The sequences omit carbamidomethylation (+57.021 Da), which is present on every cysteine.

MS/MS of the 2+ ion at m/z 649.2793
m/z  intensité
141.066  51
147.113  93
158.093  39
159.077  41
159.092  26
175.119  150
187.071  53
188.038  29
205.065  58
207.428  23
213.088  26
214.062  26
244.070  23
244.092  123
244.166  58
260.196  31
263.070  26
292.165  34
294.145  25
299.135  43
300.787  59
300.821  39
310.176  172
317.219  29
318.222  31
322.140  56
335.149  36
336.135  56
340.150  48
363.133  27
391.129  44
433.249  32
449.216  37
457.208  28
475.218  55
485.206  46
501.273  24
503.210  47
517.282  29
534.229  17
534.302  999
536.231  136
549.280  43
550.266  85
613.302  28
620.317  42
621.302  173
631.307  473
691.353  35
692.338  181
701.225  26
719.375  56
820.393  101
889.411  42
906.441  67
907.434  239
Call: GEGM(+15.99)SQ(+0.98)AATICR
Match probability: 0.85
Alternatives: other, probability 0.15
Modified residues: oxidation on M4 and deamidation on Q6; Calculated mass: 1296.5438 Da; Mass error: +0.2 ppm; Intensity explained: 22%; Cleavages seen: 9 of 11; Protein: Fumarylacetoacetase (Fah, P25093); Residues: 305-316; Species: Rattus norvegicus
Marked peaks: 158.09: y1-NH3 | 159.08: a2 | 175.12: y1 | 187.07: b2 | 244.09: b3 | 335.15: y2 | 363.13: a4 | 391.13: b4 | 549.28: y4 | 620.32: y5 | 691.35: y6 | 820.39: y7 | 889.41: y8-H2O | 907.43: y8

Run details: The origin of the sample is Rattus norvegicus. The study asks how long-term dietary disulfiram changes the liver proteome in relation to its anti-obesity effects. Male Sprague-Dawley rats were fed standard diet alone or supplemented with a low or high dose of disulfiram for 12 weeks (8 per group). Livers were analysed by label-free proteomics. The sample: strain: Sprague-Dawley; material: liver; treatment: none (standard diet alone); dose: 0 mg/kg body weight; medium: standard diet; time: 12 weeks. Protein digestion was performed with trypsin. Spectra from Q Exactive, fragmentation method HCD.